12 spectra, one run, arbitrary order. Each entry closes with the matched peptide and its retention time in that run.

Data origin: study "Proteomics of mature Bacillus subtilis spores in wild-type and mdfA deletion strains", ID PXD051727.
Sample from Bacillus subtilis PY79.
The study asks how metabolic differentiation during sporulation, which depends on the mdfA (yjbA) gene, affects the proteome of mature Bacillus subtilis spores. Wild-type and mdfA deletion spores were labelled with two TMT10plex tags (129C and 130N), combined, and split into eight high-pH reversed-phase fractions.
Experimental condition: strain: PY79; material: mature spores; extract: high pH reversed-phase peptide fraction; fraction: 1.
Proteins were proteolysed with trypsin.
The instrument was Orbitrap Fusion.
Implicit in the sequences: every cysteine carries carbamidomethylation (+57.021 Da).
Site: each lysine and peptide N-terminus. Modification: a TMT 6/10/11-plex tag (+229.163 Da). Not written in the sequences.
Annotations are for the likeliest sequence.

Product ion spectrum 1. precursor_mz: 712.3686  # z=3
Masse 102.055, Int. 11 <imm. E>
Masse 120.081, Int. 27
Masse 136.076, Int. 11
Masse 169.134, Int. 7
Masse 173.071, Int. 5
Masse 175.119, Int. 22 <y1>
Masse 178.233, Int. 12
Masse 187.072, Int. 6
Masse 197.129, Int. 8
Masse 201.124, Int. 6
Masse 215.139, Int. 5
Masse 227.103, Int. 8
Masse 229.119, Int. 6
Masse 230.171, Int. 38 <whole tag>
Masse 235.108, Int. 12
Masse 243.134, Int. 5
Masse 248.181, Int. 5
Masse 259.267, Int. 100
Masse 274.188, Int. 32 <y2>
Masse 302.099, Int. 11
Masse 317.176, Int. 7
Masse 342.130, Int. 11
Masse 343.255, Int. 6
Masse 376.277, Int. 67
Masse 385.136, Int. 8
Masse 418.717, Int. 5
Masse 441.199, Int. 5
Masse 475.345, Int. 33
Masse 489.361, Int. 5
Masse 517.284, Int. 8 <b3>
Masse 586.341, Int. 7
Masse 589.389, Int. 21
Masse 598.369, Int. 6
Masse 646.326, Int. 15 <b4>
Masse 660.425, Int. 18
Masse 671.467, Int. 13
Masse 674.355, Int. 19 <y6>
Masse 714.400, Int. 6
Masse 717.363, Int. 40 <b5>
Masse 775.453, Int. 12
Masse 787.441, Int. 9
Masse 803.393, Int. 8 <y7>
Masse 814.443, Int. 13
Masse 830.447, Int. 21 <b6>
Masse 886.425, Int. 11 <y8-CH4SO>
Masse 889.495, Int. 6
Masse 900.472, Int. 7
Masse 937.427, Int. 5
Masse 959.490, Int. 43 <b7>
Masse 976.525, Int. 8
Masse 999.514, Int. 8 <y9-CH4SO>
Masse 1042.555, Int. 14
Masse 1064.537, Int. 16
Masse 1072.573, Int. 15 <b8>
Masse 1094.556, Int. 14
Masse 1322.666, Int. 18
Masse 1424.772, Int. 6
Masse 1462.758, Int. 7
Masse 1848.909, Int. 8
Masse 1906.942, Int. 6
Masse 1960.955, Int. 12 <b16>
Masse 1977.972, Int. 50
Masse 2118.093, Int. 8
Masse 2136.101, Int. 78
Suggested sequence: TADEALEILM(ox)EADVDVR, probability 90%
RT: 95.6 min

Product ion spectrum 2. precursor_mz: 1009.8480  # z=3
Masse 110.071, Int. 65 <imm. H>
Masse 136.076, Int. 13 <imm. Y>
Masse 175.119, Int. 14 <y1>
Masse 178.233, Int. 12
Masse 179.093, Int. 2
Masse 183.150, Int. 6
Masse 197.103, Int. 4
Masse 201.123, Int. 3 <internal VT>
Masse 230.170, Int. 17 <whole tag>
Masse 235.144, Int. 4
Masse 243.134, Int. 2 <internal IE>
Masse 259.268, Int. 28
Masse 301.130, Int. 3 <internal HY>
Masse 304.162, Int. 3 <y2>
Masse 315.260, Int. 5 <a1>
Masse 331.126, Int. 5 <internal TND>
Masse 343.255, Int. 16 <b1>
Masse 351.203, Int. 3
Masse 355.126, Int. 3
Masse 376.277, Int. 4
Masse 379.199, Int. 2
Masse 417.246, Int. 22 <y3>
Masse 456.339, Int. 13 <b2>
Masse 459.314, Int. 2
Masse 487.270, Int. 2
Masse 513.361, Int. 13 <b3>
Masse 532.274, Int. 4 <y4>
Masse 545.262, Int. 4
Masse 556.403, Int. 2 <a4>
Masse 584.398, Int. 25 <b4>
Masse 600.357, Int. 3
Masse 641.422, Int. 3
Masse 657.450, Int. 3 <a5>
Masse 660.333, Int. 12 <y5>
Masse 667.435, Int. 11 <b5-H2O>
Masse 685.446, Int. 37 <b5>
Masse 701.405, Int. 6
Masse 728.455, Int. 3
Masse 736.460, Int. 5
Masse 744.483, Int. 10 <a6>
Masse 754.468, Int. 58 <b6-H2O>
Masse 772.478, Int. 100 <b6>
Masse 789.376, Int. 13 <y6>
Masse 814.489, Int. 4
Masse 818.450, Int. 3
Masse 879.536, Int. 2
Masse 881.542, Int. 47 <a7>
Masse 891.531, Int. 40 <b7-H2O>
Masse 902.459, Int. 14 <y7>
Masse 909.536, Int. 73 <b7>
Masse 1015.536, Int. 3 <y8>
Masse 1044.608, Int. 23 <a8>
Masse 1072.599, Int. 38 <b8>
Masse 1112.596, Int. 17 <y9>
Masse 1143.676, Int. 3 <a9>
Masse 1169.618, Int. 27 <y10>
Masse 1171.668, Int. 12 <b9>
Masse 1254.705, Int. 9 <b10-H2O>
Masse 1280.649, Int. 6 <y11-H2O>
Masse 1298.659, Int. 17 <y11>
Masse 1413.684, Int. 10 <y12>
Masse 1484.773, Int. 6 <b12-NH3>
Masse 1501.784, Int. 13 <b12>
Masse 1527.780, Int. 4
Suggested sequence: LIGATSHYVTNDLDEGPIIEQDIER, probability 90%
Likely also present: GAEITISASGADENDALNALEETM(ox)K [z=3] - y1 376.277, b3 487.270, b4 600.357, b5 701.405, b6 814.489
RT: 80.6 min

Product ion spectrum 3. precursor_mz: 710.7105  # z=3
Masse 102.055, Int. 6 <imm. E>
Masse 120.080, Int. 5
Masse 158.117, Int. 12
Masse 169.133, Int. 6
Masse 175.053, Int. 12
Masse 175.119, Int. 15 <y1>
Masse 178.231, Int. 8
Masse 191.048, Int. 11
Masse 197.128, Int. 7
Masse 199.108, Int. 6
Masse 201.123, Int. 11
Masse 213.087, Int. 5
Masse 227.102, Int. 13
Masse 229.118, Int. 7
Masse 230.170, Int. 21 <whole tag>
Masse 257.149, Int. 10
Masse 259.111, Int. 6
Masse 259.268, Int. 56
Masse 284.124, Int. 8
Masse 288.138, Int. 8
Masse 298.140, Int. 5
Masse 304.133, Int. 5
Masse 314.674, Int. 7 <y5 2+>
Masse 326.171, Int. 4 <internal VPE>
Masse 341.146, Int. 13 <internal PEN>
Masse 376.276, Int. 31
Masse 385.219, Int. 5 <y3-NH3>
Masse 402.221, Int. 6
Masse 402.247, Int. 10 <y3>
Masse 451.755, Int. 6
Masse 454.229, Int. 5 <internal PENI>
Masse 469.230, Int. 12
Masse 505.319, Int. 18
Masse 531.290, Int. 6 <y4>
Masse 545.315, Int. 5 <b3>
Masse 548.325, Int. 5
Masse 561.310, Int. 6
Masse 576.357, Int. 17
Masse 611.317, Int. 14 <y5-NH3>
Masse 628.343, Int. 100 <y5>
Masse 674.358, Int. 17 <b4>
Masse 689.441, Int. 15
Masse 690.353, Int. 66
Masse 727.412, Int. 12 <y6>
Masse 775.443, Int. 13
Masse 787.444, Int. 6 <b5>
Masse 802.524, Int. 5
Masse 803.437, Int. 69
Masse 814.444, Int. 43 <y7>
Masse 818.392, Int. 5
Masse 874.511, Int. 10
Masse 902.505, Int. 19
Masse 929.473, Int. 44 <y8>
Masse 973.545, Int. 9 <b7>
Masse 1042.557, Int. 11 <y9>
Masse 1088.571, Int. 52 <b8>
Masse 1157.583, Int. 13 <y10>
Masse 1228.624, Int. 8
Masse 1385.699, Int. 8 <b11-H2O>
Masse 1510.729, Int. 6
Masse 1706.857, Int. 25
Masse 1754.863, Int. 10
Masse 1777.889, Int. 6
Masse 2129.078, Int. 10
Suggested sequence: SVEELVSDLDSVPENIR, probability 99%
RT: 108.1 min

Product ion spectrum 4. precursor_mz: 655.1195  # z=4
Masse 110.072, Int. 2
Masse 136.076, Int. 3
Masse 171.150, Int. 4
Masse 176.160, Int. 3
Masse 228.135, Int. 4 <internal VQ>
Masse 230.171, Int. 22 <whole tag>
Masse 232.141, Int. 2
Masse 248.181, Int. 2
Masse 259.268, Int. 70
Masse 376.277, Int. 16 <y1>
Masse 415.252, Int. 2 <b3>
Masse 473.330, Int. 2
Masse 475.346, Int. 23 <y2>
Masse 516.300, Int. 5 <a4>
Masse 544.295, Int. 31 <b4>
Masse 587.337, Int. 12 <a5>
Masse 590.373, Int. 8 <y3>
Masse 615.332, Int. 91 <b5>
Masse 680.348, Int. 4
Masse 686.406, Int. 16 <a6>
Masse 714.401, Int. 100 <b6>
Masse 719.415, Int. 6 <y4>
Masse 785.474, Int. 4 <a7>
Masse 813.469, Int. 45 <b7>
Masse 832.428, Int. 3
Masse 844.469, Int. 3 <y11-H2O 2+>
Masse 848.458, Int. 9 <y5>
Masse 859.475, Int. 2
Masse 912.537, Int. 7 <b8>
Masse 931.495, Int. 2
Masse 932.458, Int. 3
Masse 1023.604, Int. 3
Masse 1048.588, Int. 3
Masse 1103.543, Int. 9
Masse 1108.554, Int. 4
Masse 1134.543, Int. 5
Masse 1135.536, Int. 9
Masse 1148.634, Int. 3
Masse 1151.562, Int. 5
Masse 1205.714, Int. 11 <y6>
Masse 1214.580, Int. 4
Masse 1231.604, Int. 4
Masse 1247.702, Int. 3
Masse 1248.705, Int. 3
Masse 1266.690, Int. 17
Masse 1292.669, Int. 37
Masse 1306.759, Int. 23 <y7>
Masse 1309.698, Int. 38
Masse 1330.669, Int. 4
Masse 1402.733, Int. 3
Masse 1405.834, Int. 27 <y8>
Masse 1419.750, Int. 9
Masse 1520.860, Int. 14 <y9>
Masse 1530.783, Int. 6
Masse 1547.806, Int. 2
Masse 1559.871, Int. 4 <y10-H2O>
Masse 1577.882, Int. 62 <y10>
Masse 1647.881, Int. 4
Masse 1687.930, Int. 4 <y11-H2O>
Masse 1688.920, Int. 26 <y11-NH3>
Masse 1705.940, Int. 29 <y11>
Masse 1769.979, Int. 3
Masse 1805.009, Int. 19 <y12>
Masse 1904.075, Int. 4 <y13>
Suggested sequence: AGGEAVVVQGDVTKEEDVK, probability 99%
RT: 51.1 min

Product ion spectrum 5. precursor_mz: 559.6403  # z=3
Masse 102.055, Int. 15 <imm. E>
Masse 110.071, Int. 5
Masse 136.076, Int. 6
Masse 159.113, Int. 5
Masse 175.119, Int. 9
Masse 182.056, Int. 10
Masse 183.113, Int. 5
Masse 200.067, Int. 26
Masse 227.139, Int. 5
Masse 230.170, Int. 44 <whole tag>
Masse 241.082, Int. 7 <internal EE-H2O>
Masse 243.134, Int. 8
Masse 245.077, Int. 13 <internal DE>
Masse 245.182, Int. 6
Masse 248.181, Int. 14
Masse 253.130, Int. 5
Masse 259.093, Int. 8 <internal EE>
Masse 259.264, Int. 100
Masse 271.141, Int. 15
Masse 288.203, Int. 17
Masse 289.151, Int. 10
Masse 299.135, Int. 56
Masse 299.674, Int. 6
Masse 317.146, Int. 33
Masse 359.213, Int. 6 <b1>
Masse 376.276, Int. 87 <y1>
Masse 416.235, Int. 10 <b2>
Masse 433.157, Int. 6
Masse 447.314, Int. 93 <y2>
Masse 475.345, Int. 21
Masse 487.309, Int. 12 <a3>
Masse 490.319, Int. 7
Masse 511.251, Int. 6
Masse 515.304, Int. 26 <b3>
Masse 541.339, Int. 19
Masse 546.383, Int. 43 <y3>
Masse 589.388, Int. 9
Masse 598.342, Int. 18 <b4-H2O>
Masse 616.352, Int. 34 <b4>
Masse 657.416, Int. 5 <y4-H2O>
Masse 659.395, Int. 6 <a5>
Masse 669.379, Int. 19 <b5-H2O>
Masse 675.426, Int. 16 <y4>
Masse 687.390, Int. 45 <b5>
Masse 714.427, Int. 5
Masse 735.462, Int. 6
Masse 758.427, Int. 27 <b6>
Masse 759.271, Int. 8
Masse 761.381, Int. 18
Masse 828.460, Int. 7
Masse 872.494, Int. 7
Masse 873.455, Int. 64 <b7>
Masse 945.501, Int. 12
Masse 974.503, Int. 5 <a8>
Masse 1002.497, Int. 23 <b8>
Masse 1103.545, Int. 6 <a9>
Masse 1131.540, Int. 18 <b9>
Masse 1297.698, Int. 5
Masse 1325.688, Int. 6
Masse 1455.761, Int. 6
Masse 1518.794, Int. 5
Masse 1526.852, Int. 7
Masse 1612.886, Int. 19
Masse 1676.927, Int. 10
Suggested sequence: EGVTAADEEVAK, probability 99%
RT: 38.6 min

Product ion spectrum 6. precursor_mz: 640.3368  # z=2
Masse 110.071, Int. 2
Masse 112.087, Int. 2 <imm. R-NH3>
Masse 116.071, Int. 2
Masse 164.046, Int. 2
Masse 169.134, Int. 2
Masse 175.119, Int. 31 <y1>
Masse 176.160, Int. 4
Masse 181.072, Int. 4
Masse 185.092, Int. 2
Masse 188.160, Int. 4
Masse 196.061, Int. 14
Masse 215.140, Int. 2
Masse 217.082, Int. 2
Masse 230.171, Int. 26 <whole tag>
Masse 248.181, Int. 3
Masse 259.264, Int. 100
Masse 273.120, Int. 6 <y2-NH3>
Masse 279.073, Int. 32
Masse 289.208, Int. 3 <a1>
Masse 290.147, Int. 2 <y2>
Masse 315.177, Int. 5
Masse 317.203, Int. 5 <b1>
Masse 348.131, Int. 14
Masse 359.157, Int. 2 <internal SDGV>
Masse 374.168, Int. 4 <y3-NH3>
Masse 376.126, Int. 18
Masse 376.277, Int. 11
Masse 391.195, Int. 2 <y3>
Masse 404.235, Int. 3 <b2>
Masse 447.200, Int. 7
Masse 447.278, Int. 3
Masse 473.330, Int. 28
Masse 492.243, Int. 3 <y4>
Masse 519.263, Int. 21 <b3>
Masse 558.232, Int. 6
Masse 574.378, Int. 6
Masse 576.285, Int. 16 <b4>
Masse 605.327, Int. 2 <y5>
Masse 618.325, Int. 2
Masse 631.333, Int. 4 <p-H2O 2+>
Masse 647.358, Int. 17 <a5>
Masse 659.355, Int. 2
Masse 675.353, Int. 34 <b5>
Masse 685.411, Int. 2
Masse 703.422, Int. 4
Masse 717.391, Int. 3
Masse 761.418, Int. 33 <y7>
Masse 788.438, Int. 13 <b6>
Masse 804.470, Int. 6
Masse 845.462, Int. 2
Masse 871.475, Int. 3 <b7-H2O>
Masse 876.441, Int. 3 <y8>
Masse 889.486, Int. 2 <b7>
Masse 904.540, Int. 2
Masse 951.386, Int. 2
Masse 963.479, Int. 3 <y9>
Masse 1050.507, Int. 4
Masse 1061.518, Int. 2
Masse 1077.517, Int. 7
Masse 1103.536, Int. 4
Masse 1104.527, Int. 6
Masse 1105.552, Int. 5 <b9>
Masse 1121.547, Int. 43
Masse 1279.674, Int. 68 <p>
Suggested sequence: SSDGVITTDR, probability 99%
RT: 22.3 min

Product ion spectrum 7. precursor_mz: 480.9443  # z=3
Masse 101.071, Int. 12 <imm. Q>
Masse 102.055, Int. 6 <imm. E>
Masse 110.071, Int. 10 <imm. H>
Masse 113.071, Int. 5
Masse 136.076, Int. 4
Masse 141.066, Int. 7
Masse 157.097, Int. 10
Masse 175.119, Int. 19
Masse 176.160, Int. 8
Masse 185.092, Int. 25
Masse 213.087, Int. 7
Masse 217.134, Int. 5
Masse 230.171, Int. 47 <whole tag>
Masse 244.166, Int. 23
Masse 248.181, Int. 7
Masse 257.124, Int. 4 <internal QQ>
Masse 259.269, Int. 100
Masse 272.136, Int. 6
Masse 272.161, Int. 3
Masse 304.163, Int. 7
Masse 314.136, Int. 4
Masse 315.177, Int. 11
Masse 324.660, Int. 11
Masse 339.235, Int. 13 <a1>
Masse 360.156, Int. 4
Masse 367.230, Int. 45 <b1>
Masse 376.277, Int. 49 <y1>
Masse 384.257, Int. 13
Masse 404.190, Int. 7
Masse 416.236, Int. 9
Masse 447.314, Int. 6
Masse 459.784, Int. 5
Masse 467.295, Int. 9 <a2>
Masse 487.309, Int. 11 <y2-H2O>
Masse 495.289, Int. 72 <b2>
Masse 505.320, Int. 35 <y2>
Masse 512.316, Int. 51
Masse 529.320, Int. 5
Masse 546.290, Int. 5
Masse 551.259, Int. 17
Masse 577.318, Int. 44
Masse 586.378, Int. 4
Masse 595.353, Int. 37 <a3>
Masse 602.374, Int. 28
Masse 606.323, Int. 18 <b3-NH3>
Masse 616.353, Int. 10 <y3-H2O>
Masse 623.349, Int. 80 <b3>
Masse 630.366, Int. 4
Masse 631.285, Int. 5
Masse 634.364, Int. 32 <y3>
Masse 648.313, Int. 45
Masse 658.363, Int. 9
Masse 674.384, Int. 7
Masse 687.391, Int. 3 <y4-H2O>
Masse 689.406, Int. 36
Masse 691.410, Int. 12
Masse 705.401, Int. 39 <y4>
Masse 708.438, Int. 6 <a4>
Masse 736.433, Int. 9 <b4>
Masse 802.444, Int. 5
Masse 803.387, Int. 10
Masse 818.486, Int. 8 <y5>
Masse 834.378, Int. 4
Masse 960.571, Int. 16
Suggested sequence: HQQLAEEK, probability 99%
RT: 18.1 min

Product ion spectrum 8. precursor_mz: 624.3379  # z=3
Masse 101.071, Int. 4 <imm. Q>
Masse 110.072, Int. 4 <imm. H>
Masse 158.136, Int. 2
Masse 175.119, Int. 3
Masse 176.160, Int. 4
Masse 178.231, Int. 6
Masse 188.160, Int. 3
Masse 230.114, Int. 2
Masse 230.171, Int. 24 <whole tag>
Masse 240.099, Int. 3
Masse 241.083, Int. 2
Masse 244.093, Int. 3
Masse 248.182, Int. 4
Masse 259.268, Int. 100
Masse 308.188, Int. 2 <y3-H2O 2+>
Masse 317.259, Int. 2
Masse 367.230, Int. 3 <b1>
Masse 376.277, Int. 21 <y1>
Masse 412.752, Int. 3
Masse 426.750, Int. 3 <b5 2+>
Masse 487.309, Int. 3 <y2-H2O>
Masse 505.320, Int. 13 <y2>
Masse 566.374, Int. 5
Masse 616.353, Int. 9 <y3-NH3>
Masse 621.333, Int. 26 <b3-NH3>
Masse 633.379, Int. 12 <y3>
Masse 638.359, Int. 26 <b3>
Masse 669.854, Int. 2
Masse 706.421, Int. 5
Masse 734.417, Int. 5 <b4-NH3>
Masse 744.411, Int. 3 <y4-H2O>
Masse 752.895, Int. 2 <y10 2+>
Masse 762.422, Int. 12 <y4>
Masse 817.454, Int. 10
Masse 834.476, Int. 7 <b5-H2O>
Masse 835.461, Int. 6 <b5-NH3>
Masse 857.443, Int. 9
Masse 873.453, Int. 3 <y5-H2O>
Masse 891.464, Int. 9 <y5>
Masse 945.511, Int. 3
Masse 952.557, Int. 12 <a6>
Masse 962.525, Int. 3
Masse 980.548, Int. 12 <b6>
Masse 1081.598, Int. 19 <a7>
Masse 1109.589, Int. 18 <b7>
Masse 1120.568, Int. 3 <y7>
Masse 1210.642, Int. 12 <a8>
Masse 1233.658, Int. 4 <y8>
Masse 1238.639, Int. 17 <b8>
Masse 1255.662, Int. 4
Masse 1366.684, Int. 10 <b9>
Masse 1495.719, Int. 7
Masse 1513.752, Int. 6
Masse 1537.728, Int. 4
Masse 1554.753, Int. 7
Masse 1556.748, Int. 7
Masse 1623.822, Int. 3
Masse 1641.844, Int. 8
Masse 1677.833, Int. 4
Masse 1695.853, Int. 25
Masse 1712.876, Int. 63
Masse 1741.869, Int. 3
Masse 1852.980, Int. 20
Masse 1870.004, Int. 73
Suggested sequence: HRDLTQEEQEK, probability 99%
RT: 15.8 min

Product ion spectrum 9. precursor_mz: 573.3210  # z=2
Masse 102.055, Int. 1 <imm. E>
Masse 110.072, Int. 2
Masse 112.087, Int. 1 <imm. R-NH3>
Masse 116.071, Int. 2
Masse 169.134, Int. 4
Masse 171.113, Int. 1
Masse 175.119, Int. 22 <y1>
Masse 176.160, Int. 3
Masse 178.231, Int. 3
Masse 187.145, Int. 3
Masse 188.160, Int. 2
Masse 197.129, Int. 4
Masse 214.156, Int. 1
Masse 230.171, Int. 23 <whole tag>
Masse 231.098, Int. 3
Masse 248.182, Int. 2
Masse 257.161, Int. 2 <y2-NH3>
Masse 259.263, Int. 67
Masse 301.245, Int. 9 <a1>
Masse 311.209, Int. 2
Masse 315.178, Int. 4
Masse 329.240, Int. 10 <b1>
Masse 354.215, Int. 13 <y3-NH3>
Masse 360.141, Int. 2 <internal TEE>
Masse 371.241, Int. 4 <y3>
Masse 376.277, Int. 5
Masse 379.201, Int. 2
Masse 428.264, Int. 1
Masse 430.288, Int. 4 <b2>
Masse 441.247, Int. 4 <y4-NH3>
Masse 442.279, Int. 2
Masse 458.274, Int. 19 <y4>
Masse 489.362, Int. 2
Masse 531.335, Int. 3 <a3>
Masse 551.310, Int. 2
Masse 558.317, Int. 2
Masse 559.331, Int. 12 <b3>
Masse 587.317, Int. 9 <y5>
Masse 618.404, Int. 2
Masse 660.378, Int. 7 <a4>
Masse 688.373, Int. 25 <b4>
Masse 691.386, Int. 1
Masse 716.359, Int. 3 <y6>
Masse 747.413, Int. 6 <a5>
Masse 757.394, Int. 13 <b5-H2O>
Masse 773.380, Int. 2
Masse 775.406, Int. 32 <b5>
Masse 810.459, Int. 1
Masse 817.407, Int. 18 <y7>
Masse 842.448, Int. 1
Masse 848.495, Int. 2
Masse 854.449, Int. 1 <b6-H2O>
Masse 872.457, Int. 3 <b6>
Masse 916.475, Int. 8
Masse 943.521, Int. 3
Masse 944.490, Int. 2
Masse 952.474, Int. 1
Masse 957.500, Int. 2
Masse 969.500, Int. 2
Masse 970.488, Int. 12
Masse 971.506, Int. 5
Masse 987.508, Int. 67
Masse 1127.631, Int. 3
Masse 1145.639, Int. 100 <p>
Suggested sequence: VTEESPVR, probability 99%
RT: 26.0 min

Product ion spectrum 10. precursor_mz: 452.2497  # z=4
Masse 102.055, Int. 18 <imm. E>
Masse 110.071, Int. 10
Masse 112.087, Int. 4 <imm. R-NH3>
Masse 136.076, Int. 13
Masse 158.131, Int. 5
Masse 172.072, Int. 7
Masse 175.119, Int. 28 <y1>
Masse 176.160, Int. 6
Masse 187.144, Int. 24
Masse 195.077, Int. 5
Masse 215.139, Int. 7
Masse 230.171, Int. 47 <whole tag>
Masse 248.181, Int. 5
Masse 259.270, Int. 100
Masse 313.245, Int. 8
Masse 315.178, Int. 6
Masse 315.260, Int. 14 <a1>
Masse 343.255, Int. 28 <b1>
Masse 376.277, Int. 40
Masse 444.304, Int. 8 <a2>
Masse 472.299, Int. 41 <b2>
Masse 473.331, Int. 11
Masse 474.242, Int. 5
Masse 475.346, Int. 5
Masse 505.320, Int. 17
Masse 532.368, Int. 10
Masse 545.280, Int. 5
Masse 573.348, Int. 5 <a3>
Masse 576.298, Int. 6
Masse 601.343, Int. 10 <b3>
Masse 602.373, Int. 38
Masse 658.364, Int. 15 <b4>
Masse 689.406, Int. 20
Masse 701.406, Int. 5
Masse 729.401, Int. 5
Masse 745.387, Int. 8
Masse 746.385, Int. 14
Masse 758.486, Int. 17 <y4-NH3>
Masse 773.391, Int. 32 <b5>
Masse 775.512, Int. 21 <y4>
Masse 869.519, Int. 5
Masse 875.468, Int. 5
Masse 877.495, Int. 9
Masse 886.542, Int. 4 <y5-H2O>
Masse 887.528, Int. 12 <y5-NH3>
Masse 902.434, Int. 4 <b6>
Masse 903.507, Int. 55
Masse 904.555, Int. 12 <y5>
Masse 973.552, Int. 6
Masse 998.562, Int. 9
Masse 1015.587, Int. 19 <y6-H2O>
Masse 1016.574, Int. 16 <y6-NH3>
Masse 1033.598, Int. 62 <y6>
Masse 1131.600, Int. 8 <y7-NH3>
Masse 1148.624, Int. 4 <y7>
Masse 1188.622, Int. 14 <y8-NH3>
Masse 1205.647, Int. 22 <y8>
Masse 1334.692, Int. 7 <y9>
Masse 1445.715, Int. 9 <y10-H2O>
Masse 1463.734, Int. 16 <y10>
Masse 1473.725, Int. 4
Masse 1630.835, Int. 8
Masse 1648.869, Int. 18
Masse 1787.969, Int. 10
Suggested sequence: IEEGDEESKRR, probability 99%
RT: 18.0 min

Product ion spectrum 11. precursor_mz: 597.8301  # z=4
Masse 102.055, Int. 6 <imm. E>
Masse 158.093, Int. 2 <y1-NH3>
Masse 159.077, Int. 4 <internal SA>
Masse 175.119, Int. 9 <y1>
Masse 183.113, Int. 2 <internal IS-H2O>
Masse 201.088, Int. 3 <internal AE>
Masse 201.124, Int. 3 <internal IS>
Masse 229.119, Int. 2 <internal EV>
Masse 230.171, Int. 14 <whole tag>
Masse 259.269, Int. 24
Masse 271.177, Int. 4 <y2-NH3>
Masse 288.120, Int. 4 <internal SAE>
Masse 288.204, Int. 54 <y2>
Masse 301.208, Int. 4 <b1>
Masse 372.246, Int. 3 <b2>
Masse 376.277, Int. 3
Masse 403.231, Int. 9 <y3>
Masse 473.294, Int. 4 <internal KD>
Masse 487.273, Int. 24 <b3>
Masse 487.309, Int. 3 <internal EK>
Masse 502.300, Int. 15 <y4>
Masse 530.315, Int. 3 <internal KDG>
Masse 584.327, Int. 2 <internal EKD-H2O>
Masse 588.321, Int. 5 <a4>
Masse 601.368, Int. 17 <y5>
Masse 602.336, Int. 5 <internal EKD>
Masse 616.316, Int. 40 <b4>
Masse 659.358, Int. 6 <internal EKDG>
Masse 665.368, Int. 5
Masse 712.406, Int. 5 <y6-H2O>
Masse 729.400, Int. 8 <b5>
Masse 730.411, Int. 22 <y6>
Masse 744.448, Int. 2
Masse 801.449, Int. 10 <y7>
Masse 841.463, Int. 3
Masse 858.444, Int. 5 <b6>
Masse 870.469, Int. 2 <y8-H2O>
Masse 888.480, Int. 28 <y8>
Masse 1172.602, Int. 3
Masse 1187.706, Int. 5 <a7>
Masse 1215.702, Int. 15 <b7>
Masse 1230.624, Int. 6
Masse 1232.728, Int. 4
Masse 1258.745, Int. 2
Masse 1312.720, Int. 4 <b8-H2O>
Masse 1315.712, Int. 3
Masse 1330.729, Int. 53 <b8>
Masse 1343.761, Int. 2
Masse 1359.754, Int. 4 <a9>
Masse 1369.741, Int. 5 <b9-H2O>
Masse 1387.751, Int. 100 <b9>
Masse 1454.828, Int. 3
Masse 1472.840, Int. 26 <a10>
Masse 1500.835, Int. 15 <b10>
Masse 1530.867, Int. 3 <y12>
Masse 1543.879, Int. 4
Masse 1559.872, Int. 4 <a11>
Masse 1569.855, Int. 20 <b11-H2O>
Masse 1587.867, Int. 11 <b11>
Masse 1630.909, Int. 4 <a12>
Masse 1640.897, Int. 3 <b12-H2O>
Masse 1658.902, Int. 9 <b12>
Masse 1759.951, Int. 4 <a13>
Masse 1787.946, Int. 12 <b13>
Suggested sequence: AADELEKDGISAEVVDLR, probability 99%
RT: 69.2 min

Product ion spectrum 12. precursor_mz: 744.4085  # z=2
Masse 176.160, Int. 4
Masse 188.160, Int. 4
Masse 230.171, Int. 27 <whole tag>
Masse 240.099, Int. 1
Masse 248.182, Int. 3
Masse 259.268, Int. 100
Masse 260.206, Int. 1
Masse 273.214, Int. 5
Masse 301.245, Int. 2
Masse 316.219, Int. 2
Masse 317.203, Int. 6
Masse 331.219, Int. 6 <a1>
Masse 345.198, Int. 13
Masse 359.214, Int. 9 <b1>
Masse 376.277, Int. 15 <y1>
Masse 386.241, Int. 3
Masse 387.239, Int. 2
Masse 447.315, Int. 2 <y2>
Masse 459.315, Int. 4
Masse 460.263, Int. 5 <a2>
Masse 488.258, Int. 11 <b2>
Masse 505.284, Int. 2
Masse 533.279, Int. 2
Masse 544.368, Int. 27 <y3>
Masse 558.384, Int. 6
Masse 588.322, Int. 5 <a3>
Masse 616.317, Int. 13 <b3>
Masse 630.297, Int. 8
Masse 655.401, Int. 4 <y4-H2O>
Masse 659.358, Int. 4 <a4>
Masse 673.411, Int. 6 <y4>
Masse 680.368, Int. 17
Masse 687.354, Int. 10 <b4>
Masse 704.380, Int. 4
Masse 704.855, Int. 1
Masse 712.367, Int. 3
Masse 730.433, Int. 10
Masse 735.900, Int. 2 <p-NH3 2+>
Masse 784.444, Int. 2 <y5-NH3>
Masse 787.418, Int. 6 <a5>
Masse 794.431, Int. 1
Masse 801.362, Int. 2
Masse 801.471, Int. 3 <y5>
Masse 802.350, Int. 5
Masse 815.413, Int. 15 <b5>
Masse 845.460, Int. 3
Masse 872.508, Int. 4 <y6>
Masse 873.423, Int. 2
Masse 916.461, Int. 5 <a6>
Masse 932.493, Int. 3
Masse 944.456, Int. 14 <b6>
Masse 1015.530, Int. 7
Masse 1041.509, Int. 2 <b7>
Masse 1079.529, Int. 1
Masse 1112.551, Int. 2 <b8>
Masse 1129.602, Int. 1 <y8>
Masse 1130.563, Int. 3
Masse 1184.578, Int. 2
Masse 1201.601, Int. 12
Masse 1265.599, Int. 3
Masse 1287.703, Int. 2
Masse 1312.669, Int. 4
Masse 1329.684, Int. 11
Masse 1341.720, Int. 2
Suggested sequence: EEQAQEPAK, probability 99%
RT: 18.7 min